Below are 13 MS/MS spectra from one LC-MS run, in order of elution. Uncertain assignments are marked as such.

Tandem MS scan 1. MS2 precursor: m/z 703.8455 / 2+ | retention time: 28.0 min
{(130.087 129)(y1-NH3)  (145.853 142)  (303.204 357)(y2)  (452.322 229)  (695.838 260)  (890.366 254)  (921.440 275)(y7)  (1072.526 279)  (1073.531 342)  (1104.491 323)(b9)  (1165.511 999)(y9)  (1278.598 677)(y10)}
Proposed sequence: KLEDEC(+57.02)SELK(+27.99)K, probability 0.30; alternatively KLEDEC(+57.02)SELKK(+27.99), probability 0.10

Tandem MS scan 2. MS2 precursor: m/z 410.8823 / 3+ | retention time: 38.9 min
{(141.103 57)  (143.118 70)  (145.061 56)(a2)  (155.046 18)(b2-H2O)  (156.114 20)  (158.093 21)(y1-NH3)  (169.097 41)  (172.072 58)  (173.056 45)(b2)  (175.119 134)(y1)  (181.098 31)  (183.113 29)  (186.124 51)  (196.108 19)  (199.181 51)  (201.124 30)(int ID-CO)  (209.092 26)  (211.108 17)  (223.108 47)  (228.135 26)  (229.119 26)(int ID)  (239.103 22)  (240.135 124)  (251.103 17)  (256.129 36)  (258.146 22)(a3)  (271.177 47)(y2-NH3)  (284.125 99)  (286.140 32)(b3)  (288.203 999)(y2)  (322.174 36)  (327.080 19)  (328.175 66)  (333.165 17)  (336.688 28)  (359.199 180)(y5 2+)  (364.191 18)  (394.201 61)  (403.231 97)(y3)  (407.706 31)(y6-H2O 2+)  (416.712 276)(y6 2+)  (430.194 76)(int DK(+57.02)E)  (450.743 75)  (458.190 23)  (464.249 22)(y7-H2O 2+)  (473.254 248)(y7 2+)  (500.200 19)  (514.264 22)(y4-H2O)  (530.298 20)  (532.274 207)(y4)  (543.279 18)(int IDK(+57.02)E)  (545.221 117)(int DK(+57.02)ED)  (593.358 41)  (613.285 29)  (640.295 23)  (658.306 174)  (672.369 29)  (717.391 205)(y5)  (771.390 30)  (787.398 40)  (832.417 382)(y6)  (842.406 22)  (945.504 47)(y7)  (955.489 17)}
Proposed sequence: DGIIDK(+57.02)EDLR, probability 0.75

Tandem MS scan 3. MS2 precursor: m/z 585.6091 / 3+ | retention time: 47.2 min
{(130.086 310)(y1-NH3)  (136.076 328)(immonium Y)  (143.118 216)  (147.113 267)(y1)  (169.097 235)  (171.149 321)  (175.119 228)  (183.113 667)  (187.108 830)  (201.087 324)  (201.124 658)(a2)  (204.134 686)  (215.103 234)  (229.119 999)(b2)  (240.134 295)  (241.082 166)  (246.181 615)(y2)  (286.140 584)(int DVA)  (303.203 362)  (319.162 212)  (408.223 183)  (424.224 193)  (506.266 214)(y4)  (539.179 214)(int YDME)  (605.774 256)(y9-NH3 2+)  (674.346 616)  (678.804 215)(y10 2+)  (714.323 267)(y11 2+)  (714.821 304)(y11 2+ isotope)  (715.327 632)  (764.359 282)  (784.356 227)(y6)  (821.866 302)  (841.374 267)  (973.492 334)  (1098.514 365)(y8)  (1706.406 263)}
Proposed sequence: IDVAEEEK(+57.02)YDMEVK, probability 0.30; alternatively IDVAEEE(+57.02)KYDMEVK, probability 0.25; alternatively IDVAEEEKYD(+57.02)MEVK, probability 0.15

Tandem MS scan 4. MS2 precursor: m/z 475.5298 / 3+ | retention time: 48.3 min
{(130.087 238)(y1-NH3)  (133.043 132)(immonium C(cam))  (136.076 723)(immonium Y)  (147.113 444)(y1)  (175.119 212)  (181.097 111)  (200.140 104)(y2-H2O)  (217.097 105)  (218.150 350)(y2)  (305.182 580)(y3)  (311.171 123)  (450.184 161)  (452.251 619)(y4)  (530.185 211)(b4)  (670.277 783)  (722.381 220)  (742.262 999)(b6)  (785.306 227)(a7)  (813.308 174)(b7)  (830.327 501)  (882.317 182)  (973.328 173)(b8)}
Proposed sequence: YQVDPDAC(+57.02)FSAK + an aluminium ion in place of three protons (+23.958 Da) (site open), probability 0.90
From protein: Non-selective voltage-gated ion channel VDAC1 (Vdac1, Q60932)

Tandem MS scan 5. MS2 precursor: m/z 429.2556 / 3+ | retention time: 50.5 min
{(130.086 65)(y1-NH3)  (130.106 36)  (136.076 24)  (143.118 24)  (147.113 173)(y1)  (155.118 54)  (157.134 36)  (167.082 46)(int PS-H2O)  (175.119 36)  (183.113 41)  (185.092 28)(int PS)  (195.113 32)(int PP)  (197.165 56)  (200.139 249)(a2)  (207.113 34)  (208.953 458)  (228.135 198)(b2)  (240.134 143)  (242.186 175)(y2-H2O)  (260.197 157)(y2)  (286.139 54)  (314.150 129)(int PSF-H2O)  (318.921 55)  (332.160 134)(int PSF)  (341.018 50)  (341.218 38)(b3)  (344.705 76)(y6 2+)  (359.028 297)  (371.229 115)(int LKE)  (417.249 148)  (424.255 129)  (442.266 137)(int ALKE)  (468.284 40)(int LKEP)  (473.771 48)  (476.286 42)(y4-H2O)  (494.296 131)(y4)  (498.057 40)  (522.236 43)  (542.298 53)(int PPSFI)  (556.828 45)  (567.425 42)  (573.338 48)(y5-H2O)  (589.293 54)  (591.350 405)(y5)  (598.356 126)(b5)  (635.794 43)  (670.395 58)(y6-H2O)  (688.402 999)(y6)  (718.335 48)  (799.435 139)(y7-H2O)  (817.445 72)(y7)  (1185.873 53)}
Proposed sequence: (+57.02)-VALKEPPSFIK, probability 0.75

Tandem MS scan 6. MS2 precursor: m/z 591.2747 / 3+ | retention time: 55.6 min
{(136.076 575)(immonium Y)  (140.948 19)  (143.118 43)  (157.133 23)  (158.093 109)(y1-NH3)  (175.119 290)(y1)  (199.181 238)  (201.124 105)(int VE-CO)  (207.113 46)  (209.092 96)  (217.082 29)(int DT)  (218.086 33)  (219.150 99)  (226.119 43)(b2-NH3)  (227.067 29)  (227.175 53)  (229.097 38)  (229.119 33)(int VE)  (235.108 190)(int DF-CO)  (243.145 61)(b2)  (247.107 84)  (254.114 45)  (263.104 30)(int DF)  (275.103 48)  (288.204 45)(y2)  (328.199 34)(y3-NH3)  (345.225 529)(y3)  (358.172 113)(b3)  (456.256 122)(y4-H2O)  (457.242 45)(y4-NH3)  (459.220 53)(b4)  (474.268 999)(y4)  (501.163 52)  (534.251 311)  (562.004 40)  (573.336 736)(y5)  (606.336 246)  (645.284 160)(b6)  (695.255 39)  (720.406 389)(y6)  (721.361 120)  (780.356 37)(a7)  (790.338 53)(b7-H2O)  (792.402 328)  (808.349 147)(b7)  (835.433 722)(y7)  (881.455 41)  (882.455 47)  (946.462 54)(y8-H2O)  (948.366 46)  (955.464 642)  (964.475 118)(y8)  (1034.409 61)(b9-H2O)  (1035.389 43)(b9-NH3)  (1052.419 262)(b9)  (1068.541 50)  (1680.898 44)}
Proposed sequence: NKDTGT(+27.99)YEDFVEGLR, probability 0.85
Formula: C76H114N20O29
Calculated mass: 1770.8061 Da
From protein: Myosin light chain 3 (Myl3, P09542)

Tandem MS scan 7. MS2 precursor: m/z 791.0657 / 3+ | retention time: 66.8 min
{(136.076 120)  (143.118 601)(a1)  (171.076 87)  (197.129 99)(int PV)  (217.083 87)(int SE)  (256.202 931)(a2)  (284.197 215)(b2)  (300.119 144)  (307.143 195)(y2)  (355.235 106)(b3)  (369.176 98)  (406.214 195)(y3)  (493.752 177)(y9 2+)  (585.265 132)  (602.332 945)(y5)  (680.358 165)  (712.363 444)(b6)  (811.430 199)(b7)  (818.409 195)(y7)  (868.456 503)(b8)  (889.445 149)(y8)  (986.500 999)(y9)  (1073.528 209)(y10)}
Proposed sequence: (+57.02)-IIAQNDVGLSETSPASEPVVC(+57.02)K, probability 0.75

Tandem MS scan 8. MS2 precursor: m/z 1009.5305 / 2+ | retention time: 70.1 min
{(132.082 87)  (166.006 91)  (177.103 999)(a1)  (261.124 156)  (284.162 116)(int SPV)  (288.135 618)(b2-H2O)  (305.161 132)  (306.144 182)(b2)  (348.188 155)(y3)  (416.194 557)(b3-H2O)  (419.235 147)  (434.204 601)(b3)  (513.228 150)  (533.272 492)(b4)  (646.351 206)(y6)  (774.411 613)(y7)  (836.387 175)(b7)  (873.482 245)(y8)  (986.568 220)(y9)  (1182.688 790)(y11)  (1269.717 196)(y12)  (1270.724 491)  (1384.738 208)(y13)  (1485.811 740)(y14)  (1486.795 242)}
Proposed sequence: (+57.02)-FTQVTDSPVLVQAQVNSK, probability 0.75

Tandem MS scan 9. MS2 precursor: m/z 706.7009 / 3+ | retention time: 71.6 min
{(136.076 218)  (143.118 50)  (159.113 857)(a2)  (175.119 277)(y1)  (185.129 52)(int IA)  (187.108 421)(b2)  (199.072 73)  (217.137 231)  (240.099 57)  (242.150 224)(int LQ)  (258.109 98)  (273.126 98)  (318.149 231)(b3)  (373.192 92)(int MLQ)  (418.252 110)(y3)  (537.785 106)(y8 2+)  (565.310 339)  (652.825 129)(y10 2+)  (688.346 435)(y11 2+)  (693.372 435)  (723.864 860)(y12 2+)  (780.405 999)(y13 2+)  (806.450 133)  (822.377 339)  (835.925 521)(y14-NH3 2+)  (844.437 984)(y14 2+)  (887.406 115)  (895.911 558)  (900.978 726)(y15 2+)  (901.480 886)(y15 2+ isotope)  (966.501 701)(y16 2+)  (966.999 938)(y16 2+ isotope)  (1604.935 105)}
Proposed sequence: SVMLQIAATELEK(+27.99)EESRR, probability 0.75

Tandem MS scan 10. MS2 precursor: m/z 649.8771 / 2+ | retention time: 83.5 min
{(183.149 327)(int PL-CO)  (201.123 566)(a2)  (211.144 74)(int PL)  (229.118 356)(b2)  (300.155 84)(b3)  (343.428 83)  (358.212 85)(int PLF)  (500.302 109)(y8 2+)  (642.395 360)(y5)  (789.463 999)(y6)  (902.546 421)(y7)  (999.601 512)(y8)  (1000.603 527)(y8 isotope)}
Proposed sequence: DIAPLFTK(+27.99)PLR, probability 0.85; alternatively DIAPLFT(+27.99)KPLR, probability 0.05
Formula: C61H99N15O16
Calculated mass: 1297.7394 Da
From protein: Titin (Ttn, A2ASS6)

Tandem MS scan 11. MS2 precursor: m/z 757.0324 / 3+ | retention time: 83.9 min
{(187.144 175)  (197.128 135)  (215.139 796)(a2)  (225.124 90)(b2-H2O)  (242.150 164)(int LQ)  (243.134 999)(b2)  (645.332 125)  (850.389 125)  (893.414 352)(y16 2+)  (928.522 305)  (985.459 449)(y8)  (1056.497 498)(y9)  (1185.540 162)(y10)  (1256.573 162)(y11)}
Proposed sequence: LELQSALEEAEASLEH(+57.02)EEGK, probability 0.25; alternatively LELQSALEEAEASLEHE(+57.02)EGK, probability 0.05; alternatively LELQSALEEAEASLEHEE(+57.02)GK, probability 0.05; alternatively LELQSALEEAEASLE(+57.02)HEEGK, probability 0.05

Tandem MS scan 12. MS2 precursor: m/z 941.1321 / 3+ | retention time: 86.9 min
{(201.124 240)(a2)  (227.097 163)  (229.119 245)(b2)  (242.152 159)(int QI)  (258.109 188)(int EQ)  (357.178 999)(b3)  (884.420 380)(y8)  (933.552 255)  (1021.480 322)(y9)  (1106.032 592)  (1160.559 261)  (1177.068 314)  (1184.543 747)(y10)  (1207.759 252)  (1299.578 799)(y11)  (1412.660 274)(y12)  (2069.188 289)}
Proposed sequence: VEQIAAIAQELNELDYHD(-18.01)AVNVNDR, probability 0.20; alternatively VEQIAAIAQELNELDYHDAVNVND(-18.01)R, probability 0.20

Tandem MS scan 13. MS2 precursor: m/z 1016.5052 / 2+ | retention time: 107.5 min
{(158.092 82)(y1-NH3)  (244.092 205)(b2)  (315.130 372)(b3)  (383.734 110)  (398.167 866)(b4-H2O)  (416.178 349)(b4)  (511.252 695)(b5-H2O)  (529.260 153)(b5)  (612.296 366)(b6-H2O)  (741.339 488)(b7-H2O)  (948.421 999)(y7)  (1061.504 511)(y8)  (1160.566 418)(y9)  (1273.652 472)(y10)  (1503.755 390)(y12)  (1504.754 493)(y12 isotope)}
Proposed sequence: (+27.99)-TNATITELVIGNEYYFR, probability 0.85
Formula: C92H138N22O30
Calculated mass: 2030.9949 Da
From protein: Myosin-binding protein C, slow-type (Mybpc1, A0A571BEN1)

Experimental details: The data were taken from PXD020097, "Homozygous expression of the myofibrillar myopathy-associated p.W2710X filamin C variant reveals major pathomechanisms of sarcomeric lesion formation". Sample source (organism): Mus musculus. Sample conditions: material: soleus muscle fiber sarcoplasm, laser-microdissected; extract: tryptic digest. Digestion protease: trypsin. Instrument | Q Exactive.